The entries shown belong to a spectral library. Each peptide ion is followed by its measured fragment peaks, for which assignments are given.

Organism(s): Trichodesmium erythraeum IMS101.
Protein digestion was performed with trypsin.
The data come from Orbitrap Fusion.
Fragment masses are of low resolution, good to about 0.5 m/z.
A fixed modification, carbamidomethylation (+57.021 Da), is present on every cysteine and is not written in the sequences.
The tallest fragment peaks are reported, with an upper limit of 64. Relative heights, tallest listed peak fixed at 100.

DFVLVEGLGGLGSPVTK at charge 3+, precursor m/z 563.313
128.91 26
129.26 30
143.13 34
157.10 34
173.12 44
175.04 40
183.17 41
185.10 32
225.15 28
227.14 42
229.13 30
235.13 97 a2
248.15 39 y2
263.14 51 b2
286.11 30
314.10 27
342.10 35
344.17 30
346.88 32
355.14 33
362.12 57 b3
383.15 52
384.19 41
385.17 29
397.11 27
410.16 26
413.18 43
414.17 28
419.19 87
420.13 32
444.23 76 y4
445.24 40
456.21 29
512.25 52
516.19 32
518.25 33
531.19 33 y5
532.24 26
558.26 44 y12^2
574.07 27
576.26 46
582.26 26
588.27 100 y6
592.39 27
606.35 33
607.03 27
612.34 28
620.27 74
622.28 31
627.32 46
652.34 26
689.33 36
695.29 26
709.43 26
751.24 28
769.37 31
770.45 32
788.25 39
815.37 80 y9
816.44 56
848.44 43
850.36 26
897.42 26
964.36 36
Est. probability: 99%